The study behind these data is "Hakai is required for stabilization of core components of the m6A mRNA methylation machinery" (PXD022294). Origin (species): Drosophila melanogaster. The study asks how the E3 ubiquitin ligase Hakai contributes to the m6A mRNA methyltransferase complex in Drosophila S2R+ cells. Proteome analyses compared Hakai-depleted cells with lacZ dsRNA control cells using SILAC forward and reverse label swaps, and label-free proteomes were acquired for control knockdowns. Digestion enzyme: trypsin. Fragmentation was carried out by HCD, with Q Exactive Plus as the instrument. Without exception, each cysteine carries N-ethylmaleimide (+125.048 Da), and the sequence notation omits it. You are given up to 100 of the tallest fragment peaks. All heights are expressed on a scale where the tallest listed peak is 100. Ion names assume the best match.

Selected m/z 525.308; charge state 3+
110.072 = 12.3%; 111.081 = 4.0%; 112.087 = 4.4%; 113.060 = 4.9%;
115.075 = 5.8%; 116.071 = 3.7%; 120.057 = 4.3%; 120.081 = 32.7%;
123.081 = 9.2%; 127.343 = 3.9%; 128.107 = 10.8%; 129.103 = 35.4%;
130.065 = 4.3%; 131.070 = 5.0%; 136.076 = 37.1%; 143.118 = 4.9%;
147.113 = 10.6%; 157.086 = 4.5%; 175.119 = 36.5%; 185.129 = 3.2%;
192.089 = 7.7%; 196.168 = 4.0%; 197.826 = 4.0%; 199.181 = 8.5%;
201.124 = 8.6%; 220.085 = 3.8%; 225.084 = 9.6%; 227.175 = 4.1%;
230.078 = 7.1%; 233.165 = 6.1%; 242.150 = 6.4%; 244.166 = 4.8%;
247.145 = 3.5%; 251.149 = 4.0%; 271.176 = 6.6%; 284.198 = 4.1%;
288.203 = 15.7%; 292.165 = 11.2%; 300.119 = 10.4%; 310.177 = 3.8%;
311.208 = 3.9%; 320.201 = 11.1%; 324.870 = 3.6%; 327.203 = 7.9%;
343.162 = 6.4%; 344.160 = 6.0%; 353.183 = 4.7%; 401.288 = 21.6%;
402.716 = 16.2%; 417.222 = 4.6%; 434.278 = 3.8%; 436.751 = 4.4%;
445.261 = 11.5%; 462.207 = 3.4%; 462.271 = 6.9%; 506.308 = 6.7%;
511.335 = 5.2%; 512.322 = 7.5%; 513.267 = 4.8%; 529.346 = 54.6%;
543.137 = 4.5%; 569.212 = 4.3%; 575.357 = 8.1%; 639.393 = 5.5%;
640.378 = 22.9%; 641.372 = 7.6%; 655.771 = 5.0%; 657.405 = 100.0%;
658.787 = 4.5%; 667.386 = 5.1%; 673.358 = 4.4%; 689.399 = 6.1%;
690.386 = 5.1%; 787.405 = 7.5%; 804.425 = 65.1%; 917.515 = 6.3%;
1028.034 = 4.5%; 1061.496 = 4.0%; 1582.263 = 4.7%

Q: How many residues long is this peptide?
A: A total of 13 residues.

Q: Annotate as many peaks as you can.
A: 175.12 = y1, 288.20 = y2, 401.29 = y3, 529.35 = y4, 657.41 = y5, 292.17 = b2, 462.27 = b4, 575.36 = b5, 689.40 = b6, 804.43 = b7, 402.72 = b7²⁺, 917.52 = b8, 271.18 = y2-NH3, 511.34 = y4-H2O, 512.32 = y4-NH3, 640.38 = y5-NH3, 787.41 = b7-NH3, 434.28 = a4, 199.18 = int LL-CO, 227.18 = int LL, 230.08 = int ND, 242.15 = int IQ, 284.20 = int GLL, 343.16 = int LND, 112.09 = Imm-R-NH3, 136.08 = Imm-Y

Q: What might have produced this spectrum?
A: YKGLLNDIQQLLR
Probability correct: 0.98

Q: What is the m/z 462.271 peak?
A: m/z 462.271: b4, the first 4 residues (YKGL), charge 1+.

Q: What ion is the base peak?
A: m/z 657.405 represents y5, namely the last 5 residues (QQLLR), charge 1+.

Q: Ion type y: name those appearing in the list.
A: y1, y2, y3, y4 and y5.